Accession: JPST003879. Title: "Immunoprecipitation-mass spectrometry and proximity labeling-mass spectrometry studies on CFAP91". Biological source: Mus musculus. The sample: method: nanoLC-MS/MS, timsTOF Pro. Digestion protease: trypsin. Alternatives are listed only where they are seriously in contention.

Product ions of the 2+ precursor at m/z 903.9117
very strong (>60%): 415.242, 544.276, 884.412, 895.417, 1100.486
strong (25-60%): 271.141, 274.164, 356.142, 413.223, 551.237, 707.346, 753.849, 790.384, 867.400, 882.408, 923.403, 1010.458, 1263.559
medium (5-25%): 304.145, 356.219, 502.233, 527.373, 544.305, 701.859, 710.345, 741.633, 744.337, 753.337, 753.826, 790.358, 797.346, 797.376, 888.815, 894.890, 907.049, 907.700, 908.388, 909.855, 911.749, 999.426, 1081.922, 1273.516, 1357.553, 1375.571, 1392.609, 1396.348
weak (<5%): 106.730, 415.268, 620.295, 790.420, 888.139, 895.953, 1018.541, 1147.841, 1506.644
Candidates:
1. (+57.02)-MLLEYTDSSYDEKR (75%)
Measured neutral mass: 1805.809 Da
Peak labels:
| m/z | ion |
|---|---|
| 710.35 | y5 |
| 797.38 | y6 |
| 884.41 | y7 |
| 999.43 | y8 |
| 1100.49 | y9 |
| 1263.56 | y10 |
| 1392.61 | y11 |
| 753.34 | y12++ |
| 415.24 | b3 |
| 544.28 | b4 |
| 707.35 | b5 |
| 923.40 | b7 |
| 1010.46 | b8 |
| 1375.57 | b11 |
| 867.40 | y7-NH3 |
| 744.34 | y12-H2O++ |
| 790.38 | b6-H2O |
| 1357.55 | b11-H2O |
| 895.42 | parent-NH3++ |
| 356.22 | int LLE |